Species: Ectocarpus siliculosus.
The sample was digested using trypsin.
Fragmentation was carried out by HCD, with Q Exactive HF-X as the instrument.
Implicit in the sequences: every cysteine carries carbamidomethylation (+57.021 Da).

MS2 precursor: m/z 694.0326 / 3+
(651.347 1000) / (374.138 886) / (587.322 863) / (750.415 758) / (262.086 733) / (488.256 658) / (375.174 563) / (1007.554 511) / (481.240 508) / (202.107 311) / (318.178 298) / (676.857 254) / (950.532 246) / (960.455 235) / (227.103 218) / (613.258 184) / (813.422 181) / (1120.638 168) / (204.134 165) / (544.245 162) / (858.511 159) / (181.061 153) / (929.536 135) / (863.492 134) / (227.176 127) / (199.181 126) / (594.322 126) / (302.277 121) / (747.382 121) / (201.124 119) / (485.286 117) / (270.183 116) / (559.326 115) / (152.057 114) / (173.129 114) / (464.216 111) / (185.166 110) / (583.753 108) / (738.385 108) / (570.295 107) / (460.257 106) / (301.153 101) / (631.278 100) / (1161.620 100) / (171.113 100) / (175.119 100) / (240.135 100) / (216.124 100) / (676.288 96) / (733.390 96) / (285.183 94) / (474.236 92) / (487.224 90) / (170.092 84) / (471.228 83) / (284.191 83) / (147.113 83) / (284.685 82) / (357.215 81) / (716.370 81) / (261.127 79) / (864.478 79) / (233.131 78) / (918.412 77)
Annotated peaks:
y6: 651.347
internal PEM[+15.9949]: 374.138
b5: 587.322
y7: 750.415
b2: 262.086
b4: 488.256
b3: 375.174
y10: 1007.554
y4: 481.240
y3: 318.178
y9: 950.532
b8: 960.455
internal PE: 227.103
b7: 813.422
y11: 1120.638
y2: 204.134
internal PEM[+15.9949]IG: 544.245
y8: 863.492
internal LI: 227.176
internal LI-CO: 199.181
y5: 594.322
y14²⁺: 747.382
internal SI: 201.124
internal IVG: 270.183
a5: 559.326
internal SI-CO: 173.129
y4-NH3: 464.216
y14-H2O²⁺: 738.385
b5-NH3: 570.295
a4: 460.257
y3-NH3: 301.153
internal PEM[+15.9949]IGS: 631.278
internal IG: 171.113
y7-NH3: 733.390
internal PEM[+15.9949]I: 487.224
b4-NH3: 471.228
y1: 147.113
internal GSIV: 357.215
internal M[+15.9949]L: 261.127
internal M[+15.9949]L-CO: 233.131
Candidate: NM[+15.9949]LIVPEM[+15.9949]IGSIVGIYNGK
Estimated probability: 0.99
Theoretical neutral mass: 2079.0744 Da | Precursor mass error: +0.7 ppm | Share of listed intensity explained: 78% | Backbone bonds with an ion: 16 of 18 | Organism: Ectocarpus siliculosus | Neutral mass: 2079.076 Da | Order not shown by the fragments: N1-M2, P6-E7